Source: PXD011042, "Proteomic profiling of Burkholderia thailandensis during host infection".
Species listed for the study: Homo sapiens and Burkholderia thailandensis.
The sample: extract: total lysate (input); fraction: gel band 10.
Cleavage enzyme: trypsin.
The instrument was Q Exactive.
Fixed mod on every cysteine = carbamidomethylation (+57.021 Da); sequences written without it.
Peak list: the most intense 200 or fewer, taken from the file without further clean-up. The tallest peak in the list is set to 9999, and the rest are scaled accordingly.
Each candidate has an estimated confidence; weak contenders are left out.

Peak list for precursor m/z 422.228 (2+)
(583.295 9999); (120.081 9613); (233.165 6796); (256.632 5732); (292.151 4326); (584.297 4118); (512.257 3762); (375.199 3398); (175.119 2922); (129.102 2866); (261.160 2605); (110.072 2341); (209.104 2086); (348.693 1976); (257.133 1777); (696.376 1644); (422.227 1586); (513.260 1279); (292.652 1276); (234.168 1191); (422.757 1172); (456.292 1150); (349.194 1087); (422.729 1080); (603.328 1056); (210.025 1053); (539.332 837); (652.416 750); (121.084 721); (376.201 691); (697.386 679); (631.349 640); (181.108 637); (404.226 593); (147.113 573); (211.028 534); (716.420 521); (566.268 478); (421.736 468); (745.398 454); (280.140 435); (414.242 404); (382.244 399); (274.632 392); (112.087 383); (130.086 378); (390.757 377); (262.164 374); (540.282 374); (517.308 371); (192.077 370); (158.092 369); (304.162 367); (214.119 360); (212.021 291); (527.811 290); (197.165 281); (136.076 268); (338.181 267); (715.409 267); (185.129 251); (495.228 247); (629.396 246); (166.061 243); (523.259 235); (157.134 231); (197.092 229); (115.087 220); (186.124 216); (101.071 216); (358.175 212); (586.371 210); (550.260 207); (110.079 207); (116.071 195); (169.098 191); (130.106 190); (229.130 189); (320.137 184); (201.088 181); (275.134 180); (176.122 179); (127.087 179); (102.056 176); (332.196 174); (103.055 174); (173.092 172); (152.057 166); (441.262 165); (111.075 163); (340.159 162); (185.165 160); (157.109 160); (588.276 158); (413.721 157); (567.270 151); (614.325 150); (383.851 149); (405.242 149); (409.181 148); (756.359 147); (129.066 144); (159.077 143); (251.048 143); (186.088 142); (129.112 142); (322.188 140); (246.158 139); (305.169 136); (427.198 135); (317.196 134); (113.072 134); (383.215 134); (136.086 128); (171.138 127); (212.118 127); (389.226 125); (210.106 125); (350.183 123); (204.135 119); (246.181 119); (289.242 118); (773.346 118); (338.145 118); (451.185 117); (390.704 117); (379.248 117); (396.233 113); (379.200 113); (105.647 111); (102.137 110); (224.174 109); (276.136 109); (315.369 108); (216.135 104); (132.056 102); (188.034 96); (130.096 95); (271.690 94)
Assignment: FLAHAER 0.99
Calculated monoisotopic mass: 842.4399 Da
Protein: Thioredoxin reductase (trxB, A0AAW9D5E2)
Residues: 69-75
Observed mass: 842.441 Da
Annotation: y1 at 175.119; y2 at 304.162; y3 at 375.199; y4 at 512.257; y4^2+ at 256.632; y5 at 583.295; y5^2+ at 292.151; y6 at 696.376; y6^2+ at 348.693; b2 at 261.160; b3 at 332.196; y1-H2O at 157.109; y1-NH3 at 158.092; y3-NH3 at 358.175; y4-NH3 at 495.228; y5-NH3 at 566.268; a2 at 233.165; precursor^2+ at 422.227; LA-CO internal at 157.134; AE-CO internal at 173.092; AH-CO internal at 181.108; LA internal at 185.129; AE internal at 201.088; AH internal at 209.104; AHA internal at 280.140; HAE-H2O internal at 320.137; LAH internal at 322.188; HAE internal at 338.145; AHAE internal at 409.181; immonium E at 102.056; immonium H at 110.072; immonium R-NH3 at 112.087; immonium F at 120.081; immonium R at 129.112; immonium H iso1 at 111.075; immonium F iso1 at 121.084; y1 iso1 at 176.122; AH internal iso1 at 210.106; a2 iso1 at 234.168; y4^2+ iso1 at 257.133; b2 iso1 at 262.164; y5^2+ iso1 at 292.652; y6^2+ iso1 at 349.194; y3 iso1 at 376.201; precursor^2+ iso1 at 422.729; y4 iso1 at 513.260; y5-NH3 iso1 at 567.270; y5 iso1 at 584.297